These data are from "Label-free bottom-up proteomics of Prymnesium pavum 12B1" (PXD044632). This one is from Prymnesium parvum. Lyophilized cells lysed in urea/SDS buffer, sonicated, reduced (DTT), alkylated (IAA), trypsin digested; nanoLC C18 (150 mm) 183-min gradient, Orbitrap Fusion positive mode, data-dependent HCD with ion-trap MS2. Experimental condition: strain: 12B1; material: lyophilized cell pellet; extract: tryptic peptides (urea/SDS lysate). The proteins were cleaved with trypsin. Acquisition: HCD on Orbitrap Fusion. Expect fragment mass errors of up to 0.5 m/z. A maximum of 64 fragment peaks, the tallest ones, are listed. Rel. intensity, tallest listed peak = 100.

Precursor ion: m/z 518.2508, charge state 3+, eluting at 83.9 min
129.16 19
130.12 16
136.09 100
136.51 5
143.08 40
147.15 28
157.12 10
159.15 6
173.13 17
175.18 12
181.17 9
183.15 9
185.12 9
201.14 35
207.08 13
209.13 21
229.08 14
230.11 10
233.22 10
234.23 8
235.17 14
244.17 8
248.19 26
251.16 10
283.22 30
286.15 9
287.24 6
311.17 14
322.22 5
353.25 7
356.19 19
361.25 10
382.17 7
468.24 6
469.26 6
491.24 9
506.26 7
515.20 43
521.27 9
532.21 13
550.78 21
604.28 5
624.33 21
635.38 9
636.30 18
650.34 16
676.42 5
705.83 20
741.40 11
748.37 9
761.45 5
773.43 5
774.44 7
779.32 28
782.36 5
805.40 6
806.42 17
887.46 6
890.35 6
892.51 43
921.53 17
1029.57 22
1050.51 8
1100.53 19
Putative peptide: AAYFAHLEEC[Carbamidomethyl]LTK (prob. 99%)
Modified residues: carbamidomethylation on C10; Calculated mass: 1551.7392 Da; Precursor error: -5.5 ppm; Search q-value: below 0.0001; Source protein: 60S acidic ribosomal protein P0 (AB1Y20_015062, A0AB34JZA0); Protein positions: 8-20; Protein's organism: Prymnesium parvum
Peak labels:
129.16,y1-H2O
136.09,immonium Y
143.08,b2
147.15,y1
181.17,y3²⁺
248.19,y2
322.22,b6-H2O²⁺
361.25,y3
515.20,y8²⁺
521.27,y4
550.78,y9²⁺
624.33,y10²⁺
650.34,y5
705.83,y11²⁺
741.40,y12²⁺
761.45,y6-H2O
774.44,b7
779.32,y6
892.51,y7
1029.57,y8
1100.53,y9